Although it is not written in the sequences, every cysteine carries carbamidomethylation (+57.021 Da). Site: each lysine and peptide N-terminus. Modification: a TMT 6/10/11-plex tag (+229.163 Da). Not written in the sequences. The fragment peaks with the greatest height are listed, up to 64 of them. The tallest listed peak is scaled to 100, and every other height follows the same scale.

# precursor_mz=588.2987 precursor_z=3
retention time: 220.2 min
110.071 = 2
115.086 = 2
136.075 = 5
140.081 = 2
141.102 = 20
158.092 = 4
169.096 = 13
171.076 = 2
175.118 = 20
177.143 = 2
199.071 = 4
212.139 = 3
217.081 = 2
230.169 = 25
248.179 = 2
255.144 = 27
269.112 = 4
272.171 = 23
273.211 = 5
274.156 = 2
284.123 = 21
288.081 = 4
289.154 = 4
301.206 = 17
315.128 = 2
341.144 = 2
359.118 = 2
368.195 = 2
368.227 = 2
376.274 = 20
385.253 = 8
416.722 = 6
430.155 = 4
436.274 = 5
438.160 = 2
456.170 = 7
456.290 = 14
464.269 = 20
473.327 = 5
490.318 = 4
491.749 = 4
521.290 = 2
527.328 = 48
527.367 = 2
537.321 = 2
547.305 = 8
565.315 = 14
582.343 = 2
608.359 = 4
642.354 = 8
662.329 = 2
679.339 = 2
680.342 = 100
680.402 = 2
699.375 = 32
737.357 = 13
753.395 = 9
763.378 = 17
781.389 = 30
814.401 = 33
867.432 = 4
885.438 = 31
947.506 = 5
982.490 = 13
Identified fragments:
136.075 → immonium Y
141.102 → internal PA-CO
158.092 → y1-NH3
169.096 → internal PA
175.118 → y1
199.071 → internal TD-H2O
217.081 → internal TD
230.169 → intact tag
255.144 → y2-NH3
272.171 → y2
273.211 → a1
284.123 → internal PAD
288.081 → internal DGD
301.206 → b1
315.128 → internal GDAA
341.144 → internal PADG
359.118 → internal ADGD
368.227 → y3-NH3
385.253 → y3
436.274 → a2
456.170 → internal PADGD
456.290 → y4
464.269 → b2
491.749 → y10++
527.328 → y5
537.321 → a3
547.305 → b3-H2O
565.315 → b3
642.354 → y6
662.329 → b4-H2O
680.342 → b4
699.375 → y7
753.395 → a5
763.378 → b5-H2O
781.389 → b5
814.401 → y8
867.432 → y9-H2O
885.438 → y9
982.490 → y10
Rank 1: AYTDTPADGDAALPR
Conf.: firm
Modifications: only the fixed ones | Calculated mass: 1761.8736 Da | Error: +0.4 ppm | Explained intensity: 86% | Cleavages seen: 14 of 14

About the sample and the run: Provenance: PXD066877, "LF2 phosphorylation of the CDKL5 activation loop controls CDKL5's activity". Sampled organism(s): Chlamydomonas reinhardtii. Flagella proteins separated by SDS-PAGE, in-gel trypsin digestion, TMT 6-plex labelling, high-pH reversed-phase fractionation (8 fractions) or Fe-NTA phosphopeptide enrichment; nanoLC C18 on Q Exactive Plus or Orbitrap Fusion. Conditions of this sample: method: TMT 6-plex, Q Exactive Plus. Protease for the digest: trypsin. How were the ions fragmented? By HCD.